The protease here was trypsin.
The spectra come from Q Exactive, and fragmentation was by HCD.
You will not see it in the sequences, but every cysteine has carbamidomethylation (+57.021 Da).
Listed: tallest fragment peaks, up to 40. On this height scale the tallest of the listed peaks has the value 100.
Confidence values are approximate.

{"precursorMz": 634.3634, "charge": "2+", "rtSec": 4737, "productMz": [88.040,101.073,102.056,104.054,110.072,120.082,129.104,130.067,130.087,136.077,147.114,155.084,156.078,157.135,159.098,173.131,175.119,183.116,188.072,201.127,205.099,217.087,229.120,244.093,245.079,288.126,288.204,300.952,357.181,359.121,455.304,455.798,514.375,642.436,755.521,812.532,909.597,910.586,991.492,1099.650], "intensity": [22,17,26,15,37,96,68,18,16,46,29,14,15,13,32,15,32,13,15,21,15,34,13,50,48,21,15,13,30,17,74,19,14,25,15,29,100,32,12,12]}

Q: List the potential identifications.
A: DENPGLQLIIR, probability 99%

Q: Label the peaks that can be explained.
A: a1 88.040; immonium Q 101.073; immonium E 102.056; y1 175.119; a2 217.087; b2 245.079; y2 288.204; b3 359.121; y8^2+ 455.304; y4 514.375; y5 642.436; y6 755.521; y7 812.532; y8 909.597

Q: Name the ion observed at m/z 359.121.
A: m/z 359.121 = b3; the first 3 residues (DEN), charge 1+.